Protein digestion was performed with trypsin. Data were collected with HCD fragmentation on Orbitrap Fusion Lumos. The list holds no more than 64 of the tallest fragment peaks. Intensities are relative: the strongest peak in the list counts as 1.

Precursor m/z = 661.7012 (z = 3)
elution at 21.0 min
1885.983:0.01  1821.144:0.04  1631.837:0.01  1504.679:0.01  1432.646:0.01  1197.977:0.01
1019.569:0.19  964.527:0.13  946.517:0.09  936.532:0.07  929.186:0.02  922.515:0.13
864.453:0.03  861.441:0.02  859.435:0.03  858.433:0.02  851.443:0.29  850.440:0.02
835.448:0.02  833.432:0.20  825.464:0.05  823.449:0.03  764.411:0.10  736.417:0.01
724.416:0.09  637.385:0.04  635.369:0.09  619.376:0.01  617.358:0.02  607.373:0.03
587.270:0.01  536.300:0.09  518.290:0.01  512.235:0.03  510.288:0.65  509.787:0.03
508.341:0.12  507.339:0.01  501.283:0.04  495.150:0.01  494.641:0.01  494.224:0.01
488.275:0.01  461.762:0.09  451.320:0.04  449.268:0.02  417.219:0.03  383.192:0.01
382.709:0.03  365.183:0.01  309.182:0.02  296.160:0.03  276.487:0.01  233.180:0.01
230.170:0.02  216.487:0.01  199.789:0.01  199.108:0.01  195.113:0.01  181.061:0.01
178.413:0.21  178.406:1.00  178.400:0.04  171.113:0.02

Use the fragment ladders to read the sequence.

Neutral mass 1982.082 Da (precursor m/z 661.7012, 3+).

y series read C-terminus first; origin at water plus a proton (19.018):
y1 451.320: +432.302 = K(+304.21)
y2 508.341: +57.021 = G
y3 637.385: +129.044 = E
y4 724.416: +87.031 = S
y5 825.464: +101.048 = T
y6 922.515: +97.051 = P
y7 1019.569: +97.054 = P
Gap from the last y ion to MH+: 963.52 = unidentified residues

In the b series, reading runs from the N-terminus and begins at a proton (1.007):
b2 449.268: +448.261 = perhaps G + S, after taking off the terminal +304.21 (order unknown)
b3 536.300: +87.032 = S
b4 635.369: +99.069 = V
b5 764.411: +129.042 = E
b6 851.443: +87.032 = S
b7 964.527: +113.084 = L/I

Together the steps give <gap 448.261>SVESLPPTSEGK(tmtpro), with each open stretch written as its mass. Mass does not tell L from I, so L stands for either.

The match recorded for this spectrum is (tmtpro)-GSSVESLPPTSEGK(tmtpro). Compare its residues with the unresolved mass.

(tmtpro)-GS accounts for the 448.261 gap (calc. 448.261).
Its calculated mass is 1982.082 Da, and the precursor gives 1982.082.

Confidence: secure, 99%
Fragment ions: 451.320 y1, 508.341 y2, 637.385 y3, 724.416 y4, 825.464 y5, 922.515 y6, 461.762 y6²⁺, 1019.569 y7, 510.288 y7²⁺, 449.268 b2, 536.300 b3, 635.369 b4, 764.411 b5, 851.443 b6, 964.527 b7, 619.376 y3-H2O, 501.283 y7-H2O²⁺, 518.290 b3-H2O, 617.358 b4-H2O, 833.432 b6-H2O, 946.517 b7-H2O, 607.373 a4, 736.417 a5, 823.449 a6, 936.532 a7, 171.113 int(PT-CO), 195.113 int(PP), 199.108 int(PT), 296.160 int(PPT), 383.192 int(PPTS), 512.235 int(PPTSE)